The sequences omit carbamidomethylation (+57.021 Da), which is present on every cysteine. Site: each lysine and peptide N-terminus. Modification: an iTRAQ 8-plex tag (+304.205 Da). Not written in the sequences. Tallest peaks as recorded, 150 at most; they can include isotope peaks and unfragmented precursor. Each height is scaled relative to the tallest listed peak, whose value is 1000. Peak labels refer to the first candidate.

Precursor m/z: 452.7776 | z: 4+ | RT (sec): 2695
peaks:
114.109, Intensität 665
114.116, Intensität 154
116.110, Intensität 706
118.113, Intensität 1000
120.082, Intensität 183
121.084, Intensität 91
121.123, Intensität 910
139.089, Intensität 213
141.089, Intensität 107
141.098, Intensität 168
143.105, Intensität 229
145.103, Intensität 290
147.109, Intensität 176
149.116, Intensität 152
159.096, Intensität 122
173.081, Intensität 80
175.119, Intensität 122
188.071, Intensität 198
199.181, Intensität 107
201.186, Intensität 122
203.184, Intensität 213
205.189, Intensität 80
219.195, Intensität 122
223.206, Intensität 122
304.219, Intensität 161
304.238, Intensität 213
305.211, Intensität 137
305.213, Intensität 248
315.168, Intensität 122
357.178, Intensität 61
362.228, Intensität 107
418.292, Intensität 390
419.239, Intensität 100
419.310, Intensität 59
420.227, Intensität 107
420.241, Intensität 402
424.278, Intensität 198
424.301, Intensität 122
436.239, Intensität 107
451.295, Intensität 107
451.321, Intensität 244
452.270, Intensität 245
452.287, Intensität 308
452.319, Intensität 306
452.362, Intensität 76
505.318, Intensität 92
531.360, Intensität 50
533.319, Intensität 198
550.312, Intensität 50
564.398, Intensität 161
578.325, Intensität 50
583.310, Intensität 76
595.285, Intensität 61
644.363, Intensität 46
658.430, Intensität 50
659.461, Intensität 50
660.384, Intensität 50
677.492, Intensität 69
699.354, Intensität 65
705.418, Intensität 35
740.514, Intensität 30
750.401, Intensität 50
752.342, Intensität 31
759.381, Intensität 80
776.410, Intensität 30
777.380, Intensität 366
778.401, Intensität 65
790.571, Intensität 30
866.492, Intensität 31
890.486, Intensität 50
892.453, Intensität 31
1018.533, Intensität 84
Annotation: 118.113: reporter, 121.123: reporter, 116.110: reporter, 114.109: reporter, 420.241: b(1), 777.380: b(4), 305.213: whole tag, 533.319: b(2), 564.398: y(2), 114.116: reporter, 505.318: a(2), 1018.533: b(6), 759.381: b(4)-H2O, 677.492: y(3), 357.178: int DLQ, 890.486: b(5), 644.363: b(3)-H2O, 790.571: y(4)
Best candidate: DLEDLQILIK
Probability correct: 99%
Monoisotopic mass: 1807.0916 Da | Intensity explained: 44% | Bonds covered: 7 of 9 | Taxon: Felis catus | Stretches of unproven order: E3-D4, I9-K10

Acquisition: The biological source of the sample is Felis catus. The sample: time: 7 days post-infection. The sample was digested using trypsin. The mass spectrometer used for acquisition was TripleTOF 5600.